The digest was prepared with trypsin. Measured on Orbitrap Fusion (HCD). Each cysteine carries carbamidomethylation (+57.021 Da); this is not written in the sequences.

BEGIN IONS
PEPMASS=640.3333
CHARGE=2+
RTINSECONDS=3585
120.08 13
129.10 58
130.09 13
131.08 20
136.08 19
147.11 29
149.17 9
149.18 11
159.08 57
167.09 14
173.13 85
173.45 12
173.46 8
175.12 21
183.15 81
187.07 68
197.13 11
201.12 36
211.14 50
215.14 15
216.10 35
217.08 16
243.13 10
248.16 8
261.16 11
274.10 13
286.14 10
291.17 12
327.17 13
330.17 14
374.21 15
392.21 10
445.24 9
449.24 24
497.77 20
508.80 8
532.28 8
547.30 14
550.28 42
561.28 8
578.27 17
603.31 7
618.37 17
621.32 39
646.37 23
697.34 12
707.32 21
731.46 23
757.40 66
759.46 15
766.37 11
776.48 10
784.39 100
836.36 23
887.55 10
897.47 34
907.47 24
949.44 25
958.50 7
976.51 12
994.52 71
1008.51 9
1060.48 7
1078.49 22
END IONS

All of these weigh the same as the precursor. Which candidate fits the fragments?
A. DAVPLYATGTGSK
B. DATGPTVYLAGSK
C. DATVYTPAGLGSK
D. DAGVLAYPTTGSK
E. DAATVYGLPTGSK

Chosen: A (DAVPLYATGTGSK). Matching the b and y ions to the spectrum gives 13 for A, 4 for B, 4 for C, 5 for D and 5 for E.

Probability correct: 99%
Peak identities:
- 129.10: y1-H2O
- 130.09: y1-NH3
- 136.08: imm(Y)
- 147.11: y1
- 159.08: a2
- 183.15: int. PL-CO
- 187.07: b2
- 197.13: int. VP
- 211.14: int. PL
- 216.10: int. GTG
- 286.14: b3
- 291.17: y3
- 374.21: y4-H2O
- 392.21: y4
- 445.24: int. PLYA
- 449.24: y5
- 497.77: y10++
- 532.28: y6-H2O
- 547.30: y11++
- 550.28: y6
- 603.31: y7-H2O
- 621.32: y7
- 766.37: y8-H2O
- 784.39: y8
- 897.47: y9
- 976.51: y10-H2O
- 994.52: y10